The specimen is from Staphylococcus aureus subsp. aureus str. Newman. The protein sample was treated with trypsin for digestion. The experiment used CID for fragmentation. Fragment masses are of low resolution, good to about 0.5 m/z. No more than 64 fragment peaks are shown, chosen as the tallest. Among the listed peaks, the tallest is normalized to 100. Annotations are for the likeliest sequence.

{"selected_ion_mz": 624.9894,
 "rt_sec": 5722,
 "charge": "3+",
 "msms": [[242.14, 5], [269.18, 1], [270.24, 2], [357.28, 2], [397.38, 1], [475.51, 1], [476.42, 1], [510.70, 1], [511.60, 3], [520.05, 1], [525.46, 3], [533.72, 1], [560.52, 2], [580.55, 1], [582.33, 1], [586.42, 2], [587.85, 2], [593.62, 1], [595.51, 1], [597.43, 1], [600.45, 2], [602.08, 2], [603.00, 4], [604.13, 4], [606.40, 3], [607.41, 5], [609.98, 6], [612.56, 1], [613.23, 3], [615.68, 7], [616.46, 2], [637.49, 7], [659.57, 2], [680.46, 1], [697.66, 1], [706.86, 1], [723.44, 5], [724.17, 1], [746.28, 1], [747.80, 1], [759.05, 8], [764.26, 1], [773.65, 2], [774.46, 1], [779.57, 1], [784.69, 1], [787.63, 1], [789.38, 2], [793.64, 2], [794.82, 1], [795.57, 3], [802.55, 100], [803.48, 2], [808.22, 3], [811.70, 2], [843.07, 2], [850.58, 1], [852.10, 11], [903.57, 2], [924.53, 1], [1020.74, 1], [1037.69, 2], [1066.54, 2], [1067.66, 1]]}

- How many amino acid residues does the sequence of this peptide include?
  A total of 17 residues.

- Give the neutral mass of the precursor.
  Result 1871.946 Da; calc: (m/z − 1.00728) × 3.

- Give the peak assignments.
  y7 795.57
y11^2 637.49
y13^2 +GD 723.44
y14^2 +A 759.05
y15^2 +S 802.55
y16^2 +V 852.10
b2 +[Carbamidomethyl]-IV 270.24

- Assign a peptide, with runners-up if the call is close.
  [Carbamidomethyl]-IVSAGDVHLEPMAVYSK
Confidence in the match: high
Could also be: none close